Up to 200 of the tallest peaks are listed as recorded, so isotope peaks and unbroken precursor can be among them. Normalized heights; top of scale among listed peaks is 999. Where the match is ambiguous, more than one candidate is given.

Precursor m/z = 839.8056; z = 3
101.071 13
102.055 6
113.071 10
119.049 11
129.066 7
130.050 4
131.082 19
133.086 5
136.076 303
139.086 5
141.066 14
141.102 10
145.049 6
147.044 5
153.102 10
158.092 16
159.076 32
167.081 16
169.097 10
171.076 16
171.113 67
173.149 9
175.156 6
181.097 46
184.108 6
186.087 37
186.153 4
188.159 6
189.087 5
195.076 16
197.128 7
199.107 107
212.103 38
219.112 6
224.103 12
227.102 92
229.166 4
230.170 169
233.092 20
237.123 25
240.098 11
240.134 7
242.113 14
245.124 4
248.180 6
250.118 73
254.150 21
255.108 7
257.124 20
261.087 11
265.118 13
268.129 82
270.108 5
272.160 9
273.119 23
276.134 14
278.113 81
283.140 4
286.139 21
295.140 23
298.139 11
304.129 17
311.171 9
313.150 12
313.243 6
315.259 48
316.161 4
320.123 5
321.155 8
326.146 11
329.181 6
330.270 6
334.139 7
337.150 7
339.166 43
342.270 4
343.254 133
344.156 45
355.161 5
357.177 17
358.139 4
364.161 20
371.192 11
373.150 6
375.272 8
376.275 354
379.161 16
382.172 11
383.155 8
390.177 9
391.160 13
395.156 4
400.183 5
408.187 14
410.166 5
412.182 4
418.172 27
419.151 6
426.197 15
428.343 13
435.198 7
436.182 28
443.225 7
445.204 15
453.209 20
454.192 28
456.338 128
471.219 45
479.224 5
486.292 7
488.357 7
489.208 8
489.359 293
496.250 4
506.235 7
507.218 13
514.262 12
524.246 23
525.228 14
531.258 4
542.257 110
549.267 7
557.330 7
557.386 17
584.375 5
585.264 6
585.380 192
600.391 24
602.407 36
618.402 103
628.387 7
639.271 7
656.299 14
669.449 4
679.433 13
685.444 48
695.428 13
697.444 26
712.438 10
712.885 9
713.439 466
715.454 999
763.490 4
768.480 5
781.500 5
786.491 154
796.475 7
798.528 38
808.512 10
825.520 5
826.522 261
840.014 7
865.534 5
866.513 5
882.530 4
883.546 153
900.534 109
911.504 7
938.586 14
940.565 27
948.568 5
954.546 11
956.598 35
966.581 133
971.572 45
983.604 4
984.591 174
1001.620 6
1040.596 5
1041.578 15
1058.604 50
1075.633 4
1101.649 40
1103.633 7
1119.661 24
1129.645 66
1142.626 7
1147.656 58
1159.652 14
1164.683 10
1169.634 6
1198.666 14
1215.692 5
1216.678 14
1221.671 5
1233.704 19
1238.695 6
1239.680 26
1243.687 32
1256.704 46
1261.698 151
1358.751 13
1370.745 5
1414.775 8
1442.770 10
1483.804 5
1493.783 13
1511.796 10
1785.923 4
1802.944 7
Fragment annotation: y1 +K(tmt) (376.275); y2 +I (489.359); y3 +E (618.402); y4 +P (715.454); y5 +A (786.491); y6 +N (900.534); y7 +A (971.572); y7++ (486.292); y8 +S (1058.604); y9 +T (1159.652); y10 +P (1256.704); y11 +N (1370.745); b1 +(tmt)-I (343.254); b2 +I (456.338); b3 +E (585.380); b4 +Q (713.439); b5 +I (826.522); b6 +G (883.546); b7 +T (984.591); b8 +Y (1147.656); b9 +N (1261.698); b10 +P (1358.751); b15 (1802.944); y3-H2O (600.391); y4-H2O (697.444); y5-H2O (768.480); y6-H2O (882.530); y7-NH3 (954.546); y8-H2O (1040.596); y8-NH3 (1041.578); y9-NH3 (1142.626); y10-H2O (1238.695); y10-NH3 (1239.680); b4-H2O (695.428); b5-H2O (808.512); b6-H2O (865.534); b6-NH3 (866.513); b7-H2O (966.581); b8-H2O (1129.645); b9-H2O (1243.687); b11-NH3 (1442.770); b15-NH3 (1785.923); a1 (315.259); a2 (428.343); a3 (557.386); a4 (685.444); a5 (798.528); a7 (956.598); a8 (1119.661); a9 (1233.704); internal GT-CO (131.082); internal GT-H2O (141.066); internal AP-CO (141.102); internal AN-CO (158.092); internal GT (159.076); internal AP (169.097); internal TS-H2O (171.076); internal IG (171.113); internal PT-H2O (181.097); internal NP-CO (184.108); internal AN (186.087); internal TS (189.087); internal PT (199.107); internal NP (212.103); internal PE (227.102); internal TY-CO (237.123); internal YN-CO (250.118); internal IGT-H2O (254.150); internal SAN-H2O (255.108); internal ANA (257.124); internal TY (265.118); internal PTS-H2O (268.129); internal IGT (272.160); internal SAN (273.119); internal YN (278.113); internal NAP (283.140); internal PTS (286.139); internal NPT-H2O (295.140); internal APE (298.139); internal NPT (313.150); internal SANA (344.156); internal PTSA (357.177); internal IEQ (371.192); internal TYN (379.161); internal NPTS (400.183); internal NAPE (412.182); internal GTYN (436.182); internal PTSAN (471.219); internal PTSANA (542.257); immonium Q (101.071); immonium E (102.055); immonium Y (136.076); whole tag (230.170)
Possible identities:
- (tmt)-IIEQIGTYNPTSANAPEIK(tmt): 0.99
PTMs: a TMT 6/10/11-plex tag on the N-terminus and a TMT 6/10/11-plex tag on K19; Formula: C107[13C]8H187N25[15N]2O35; Calculated monoisotopic mass: 2516.3892 Da; Precursor error: +2.3 ppm; Measured neutral mass: 2516.395 Da

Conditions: The sample analysed here came from Staphylococcus aureus. Experimental condition: tmt mix: ticagrelor doses and temperatures (2D thermal proteome profiling). Digestion protease: trypsin. The measurements were made on Q Exactive.